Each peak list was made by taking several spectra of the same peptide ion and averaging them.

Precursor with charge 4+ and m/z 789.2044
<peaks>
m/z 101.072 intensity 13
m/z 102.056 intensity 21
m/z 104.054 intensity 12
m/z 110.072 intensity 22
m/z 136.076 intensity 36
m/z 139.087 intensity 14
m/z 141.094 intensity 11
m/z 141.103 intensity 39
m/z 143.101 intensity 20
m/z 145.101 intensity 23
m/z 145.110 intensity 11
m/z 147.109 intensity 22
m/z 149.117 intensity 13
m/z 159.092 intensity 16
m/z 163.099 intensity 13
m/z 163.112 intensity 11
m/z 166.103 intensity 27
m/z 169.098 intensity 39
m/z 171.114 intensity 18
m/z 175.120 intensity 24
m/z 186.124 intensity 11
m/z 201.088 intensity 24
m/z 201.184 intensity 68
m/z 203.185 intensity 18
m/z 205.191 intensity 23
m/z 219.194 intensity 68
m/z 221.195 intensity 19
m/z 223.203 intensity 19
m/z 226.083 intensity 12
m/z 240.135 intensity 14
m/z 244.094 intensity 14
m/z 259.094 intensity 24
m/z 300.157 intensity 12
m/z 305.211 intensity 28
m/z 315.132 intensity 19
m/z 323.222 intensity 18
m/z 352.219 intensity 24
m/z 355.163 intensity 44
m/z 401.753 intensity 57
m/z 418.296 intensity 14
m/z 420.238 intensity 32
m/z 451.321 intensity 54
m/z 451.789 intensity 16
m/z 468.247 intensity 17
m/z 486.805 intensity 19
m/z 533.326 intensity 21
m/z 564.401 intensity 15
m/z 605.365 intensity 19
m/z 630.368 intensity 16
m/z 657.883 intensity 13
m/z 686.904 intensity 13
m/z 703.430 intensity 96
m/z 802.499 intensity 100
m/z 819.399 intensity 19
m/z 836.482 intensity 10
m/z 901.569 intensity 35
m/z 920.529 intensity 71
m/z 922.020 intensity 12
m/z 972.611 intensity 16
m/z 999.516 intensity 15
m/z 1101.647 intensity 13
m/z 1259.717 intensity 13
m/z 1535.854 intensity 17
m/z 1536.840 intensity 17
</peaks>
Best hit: (itraq8)-DIAVVVAENVPAADILSEC(cam)K(itraq8)K(itraq8) (confidence 99%)
Mods: an iTRAQ 8-plex tag on the N-terminus, carbamidomethylation on C19, an iTRAQ 8-plex tag on K20 and an iTRAQ 8-plex tag on K21
Cleavages seen: 12 of 20
Protein: Phenylalanine--tRNA ligase beta subunit (pheT, P07395)
Protein positions: 709-729
Residues the ladder does not order: A3-V4, N9-V10, P11-A12, A13-I15, S17-K20
Peak identities:
102.056 → imm. E
240.135 → int PAA
300.157 → int VAE
305.211 → whole tag
315.132 → int AEN
355.163 → int PAAD
420.238 → b1
451.321 → y1
468.247 → int PAADI
533.326 → b2
630.368 → y5++
686.904 → y6++
703.430 → b4
802.499 → b5
836.482 → y9++
901.569 → b6
920.529 → y11++
972.611 → b7
1101.647 → b8
1259.717 → y5
1536.840 → b13-NH3

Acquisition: The sample was sourced from Escherichia coli. These are HCD spectra.